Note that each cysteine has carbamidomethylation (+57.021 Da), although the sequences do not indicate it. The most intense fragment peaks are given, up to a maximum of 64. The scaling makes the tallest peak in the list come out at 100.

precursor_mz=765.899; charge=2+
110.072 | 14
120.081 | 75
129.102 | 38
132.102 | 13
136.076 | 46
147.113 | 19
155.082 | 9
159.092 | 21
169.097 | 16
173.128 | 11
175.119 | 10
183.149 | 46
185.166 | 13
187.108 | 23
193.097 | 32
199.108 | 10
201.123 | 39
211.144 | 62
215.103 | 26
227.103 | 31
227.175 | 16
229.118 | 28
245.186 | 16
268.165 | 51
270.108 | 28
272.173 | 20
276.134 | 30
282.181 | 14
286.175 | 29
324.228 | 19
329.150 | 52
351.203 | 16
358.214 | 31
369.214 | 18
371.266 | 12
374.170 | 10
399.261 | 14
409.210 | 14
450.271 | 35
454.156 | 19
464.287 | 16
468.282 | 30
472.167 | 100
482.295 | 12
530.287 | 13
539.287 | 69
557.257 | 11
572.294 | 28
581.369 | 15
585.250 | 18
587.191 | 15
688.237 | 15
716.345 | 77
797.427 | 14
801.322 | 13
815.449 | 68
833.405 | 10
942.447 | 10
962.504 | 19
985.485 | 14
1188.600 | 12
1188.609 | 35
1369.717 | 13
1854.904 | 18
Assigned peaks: 132.10 (y1 +I); 245.19 (y2 +I); 716.35 (y7); 187.11 (b2 +VS); 286.18 (b3 +V); 399.26 (b4 +L); 815.45 (b8); 227.18 (y2-H2O); 169.10 (b2-H2O); 268.17 (b3-H2O); 468.28 (b5-H2O); 581.37 (b6-H2O); 371.27 (a4); 270.11 (int(DPG)); 472.17 (int(PGDSD)); 585.25 (int(PGDSDI))
Rank 1: VSVLSITDPGDSDII
P(correct): 0.90
Formula: C66H111N15O26
Share of listed intensity explained: 32%
Bonds covered: 6 of 14
Protein: Large ribosomal subunit protein eL30 (NEMVEDRAFT_v1g180772, A7RQD8)
Protein positions: 91-105
Measured neutral mass: 1529.783 Da
Residues the ladder does not order: V1-S2, S5-D8, P9-D13

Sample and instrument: The sample comes from Nematostella vectensis. Peptides were produced with trypsin as the protease. Note that the instrument was Q Exactive. Multiply charged fragments may be listed at their singly charged m/z, since the data were charge-deconvoluted.